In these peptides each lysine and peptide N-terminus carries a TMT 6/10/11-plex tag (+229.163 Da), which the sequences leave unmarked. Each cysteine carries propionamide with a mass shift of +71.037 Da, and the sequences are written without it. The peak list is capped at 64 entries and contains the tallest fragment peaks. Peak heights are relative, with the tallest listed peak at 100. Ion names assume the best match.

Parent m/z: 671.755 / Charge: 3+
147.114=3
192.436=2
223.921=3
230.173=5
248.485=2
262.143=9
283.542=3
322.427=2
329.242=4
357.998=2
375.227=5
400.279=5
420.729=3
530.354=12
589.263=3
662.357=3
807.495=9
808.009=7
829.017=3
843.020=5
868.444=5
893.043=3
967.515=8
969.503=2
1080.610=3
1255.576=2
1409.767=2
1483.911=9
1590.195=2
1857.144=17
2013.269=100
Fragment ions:
230.17: cleaved tag
329.24: b1
400.28: b2
530.35: y3
807.50: y11^2
843.02: y12^2
1483.91: b10
2013.27: parent
ID: VAPSPANFIKPGK
P(correct): 90%
Mods: only the fixed ones
Formula: C86[13C]12H160N19[15N]3O22
Monoisotopic mass: 2012.2391 Da
Matched intensity: 61%
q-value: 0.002
From protein: Glutathione hydrolase 1 proenzyme (Ggt1, Q60928)
Location: 434-446
Protein's organism: Mus musculus
Residues the ladder does not order: P3-K10, P11-K13

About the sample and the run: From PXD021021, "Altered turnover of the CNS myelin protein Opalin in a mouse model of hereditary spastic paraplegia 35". The biological material was derived from Mus musculus. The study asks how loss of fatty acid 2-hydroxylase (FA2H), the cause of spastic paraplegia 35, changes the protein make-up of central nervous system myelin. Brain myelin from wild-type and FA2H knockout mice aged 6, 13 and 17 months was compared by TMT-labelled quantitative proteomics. The digest was prepared with trypsin. What were the spectra measured on? LTQ Orbitrap Velos. Where isotope peaks gave a fragment's charge, it was converted to its singly charged m/z.